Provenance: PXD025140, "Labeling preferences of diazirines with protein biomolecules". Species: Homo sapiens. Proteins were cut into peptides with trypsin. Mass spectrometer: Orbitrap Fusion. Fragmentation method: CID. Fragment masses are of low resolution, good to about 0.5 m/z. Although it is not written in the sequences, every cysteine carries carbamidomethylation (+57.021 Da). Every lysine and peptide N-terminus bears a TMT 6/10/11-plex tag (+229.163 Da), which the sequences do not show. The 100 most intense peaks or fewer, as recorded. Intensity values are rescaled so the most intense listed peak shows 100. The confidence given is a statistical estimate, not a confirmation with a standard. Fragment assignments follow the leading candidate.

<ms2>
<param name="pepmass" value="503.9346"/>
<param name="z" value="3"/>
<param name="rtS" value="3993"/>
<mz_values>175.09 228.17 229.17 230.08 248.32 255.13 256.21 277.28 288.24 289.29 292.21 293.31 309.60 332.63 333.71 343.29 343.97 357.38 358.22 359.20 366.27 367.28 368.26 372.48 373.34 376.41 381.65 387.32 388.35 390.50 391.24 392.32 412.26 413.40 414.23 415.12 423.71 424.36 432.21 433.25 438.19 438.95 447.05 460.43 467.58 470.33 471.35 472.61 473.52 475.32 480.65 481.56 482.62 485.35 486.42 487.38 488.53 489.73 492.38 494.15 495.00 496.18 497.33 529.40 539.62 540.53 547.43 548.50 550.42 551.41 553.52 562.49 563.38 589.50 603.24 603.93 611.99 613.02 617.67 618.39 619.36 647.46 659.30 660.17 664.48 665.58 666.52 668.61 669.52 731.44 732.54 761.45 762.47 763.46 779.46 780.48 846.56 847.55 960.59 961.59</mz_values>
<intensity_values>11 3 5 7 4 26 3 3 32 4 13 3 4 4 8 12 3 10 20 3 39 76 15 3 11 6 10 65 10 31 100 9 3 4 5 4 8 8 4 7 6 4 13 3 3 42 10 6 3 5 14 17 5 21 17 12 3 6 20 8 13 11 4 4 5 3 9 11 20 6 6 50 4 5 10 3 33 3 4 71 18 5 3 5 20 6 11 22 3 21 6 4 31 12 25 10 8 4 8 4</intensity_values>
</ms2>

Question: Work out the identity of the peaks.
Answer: y1 +R at 175.09, y2 +I at 288.24, y3 +V at 387.32, y4 +Y at 550.42, y5 +N at 664.48, y6 +D at 779.46, y6++ at 390.50, y7++ +L at 447.05, b2 +MA at 432.21, b3 +D at 547.43, b4 +A at 618.39, b5 +L at 731.44, b5++ at 366.27, b6 +D at 846.56, b7 +N at 960.59, b8++ +Y at 562.49, b9++ +V at 611.99, b10++ +I at 668.61, b5-H2O++ at 357.38, y3 isotope at 388.35, y4 isotope at 551.41, b4 isotope at 619.36, y5 isotope at 665.58, b5 isotope at 732.54, y6 isotope at 780.48, b6 isotope at 847.55, b7 isotope at 961.59

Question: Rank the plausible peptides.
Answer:
1) MADALDNYVIR, near certain

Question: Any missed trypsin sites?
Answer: The peptide contains none.

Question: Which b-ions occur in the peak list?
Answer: b2, b3, b4, b5, b6, b7, b8, b9 and b10.

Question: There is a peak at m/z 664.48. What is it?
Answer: m/z 664.48: y5, the last 5 residues (NYVIR), charge 1+.